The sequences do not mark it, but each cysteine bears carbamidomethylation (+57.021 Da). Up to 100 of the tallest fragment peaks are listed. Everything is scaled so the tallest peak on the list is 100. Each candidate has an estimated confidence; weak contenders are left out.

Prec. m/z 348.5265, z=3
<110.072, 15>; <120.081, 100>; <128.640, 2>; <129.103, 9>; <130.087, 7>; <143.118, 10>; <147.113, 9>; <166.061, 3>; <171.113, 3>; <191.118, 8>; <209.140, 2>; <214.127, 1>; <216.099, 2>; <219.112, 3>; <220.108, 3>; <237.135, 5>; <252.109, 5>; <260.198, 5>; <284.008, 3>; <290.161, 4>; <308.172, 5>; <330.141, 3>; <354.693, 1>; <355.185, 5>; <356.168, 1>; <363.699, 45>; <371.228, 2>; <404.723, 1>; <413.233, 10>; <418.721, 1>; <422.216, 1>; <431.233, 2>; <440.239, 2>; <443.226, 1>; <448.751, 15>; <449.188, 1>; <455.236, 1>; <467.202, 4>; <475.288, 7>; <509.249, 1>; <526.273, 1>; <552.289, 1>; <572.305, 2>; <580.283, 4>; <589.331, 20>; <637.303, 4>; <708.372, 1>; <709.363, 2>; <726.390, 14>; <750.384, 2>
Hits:
1. FAVHNSQLK, confident
Mods: none; Chemical formula: C47H74N14O13; Calculated mass: 1042.5560 Da; Precursor error: +1.6 ppm; Intensity explained: 90%; Organism: Homo sapiens; Neutral mass: 1042.558 Da; Order taken from the database: S6-Q7
Matched peaks: 110.072: imm. H; 120.081: imm. F; 129.103: y1-H2O; 130.087: y1-NH3; 143.118: internal AV-CO; 147.113: y1; 171.113: internal AV; 191.118: a2; 209.140: internal VH-CO; 216.099: internal SQ; 219.112: b2; 237.135: internal VH; 252.109: internal HN; 260.198: y2; 308.172: internal AVH; 330.141: internal NSQ; 354.693: y6-H2O(2+); 355.185: y6-NH3(2+); 363.699: y6(2+); 371.228: y3-NH3; 404.723: y7-NH3(2+); 413.233: y7(2+); 422.216: internal AVHN; 440.239: y8-NH3(2+); 443.226: internal NSQL; 448.751: y8(2+); 455.236: b4; 467.202: internal HNSQ; 475.288: y4; 572.305: y5-NH3; 589.331: y5; 709.363: y6-NH3; 726.390: y6

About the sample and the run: Material from Homo sapiens was analysed. Fragmentation was done with HCD.